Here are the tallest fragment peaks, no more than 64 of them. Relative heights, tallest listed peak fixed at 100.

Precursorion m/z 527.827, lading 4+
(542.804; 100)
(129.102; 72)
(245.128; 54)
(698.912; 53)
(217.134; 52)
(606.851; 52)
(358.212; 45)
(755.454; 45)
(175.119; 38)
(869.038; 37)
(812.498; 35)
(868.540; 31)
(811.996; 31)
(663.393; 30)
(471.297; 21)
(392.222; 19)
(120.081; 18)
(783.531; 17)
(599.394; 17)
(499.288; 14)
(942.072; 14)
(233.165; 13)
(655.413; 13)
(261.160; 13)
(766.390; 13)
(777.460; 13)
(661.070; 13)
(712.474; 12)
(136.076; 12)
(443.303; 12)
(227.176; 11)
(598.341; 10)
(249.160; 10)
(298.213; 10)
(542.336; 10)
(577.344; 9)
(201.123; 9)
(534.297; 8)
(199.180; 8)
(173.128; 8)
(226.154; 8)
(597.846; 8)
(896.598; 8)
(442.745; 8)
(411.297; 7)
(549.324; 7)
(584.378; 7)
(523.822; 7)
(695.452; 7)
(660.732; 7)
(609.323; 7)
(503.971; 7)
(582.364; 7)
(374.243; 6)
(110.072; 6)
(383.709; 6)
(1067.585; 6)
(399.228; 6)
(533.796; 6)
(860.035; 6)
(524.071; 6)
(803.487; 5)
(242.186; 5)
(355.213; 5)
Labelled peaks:
- 175.12: y(1)+
- 549.32: y(4)+
- 392.22: y(6)++
- 442.75: y(7)++
- 499.29: y(8)++
- 542.80: y(9)++
- 606.85: y(10)++
- 663.39: y(11)++
- 698.91: y(12)++
- 755.45: y(13)++
- 503.97: y(13)+++
- 812.00: y(14)++
- 868.54: y(15)++
- 942.07: y(16)++
- 660.73: y(17)+++
- 226.15: b(2)+
- 599.39: b(5)+
- 712.47: b(6)+
- 896.60: b(8)+
- 383.71: y(6)-NH3++
- 533.80: y(9)-H2O++
- 597.85: y(10)-H2O++
- 598.34: y(10)-NH3++
- 803.49: y(14)-NH3++
- 355.21: b(3)-H2O+
- 582.36: b(5)-NH3+
- 695.45: b(6)-NH3+
- 173.13: int(SL-CO)
- 199.18: int(LL-CO)
- 201.12: int(SL)
- 217.13: int(PF-CO)
- 227.18: int(LL)
- 233.17: int(FL-CO)
- 242.19: int(IK)
- 245.13: int(PF)
- 261.16: int(FL)
- 298.21: int(LLA)
- 358.21: int(PFL)
- 374.24: int(FLL)
- 411.30: int(LLLA)
- 471.30: int(PFLL)
- 584.38: int(PFLLL)
- 609.32: int(PHFAR)
- 655.41: int(PFLLLA)
- 110.07: imm(H)
- 120.08: imm(F)
- 661.07: y(17)+++ 13C
- 812.50: y(14)++ 13C
- 869.04: y(15)++ 13C
Likeliest peptide: KPFLLLAIKSLTPHFARR - 0.99
Modifications: none
Elemental formula: C101H166N28O21
Protein match: N-acetyllactosaminide beta-1,3-N-acetylglucosaminyltransferase 2 (B3GNT2, Q9NY97)
Species: Homo sapiens
Residues whose order the peaks leave open: P13-H14, F15-R17

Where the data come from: Species sampled: Homo sapiens. Enzymatic digestion was performed using trypsin. Fragmented using HCD.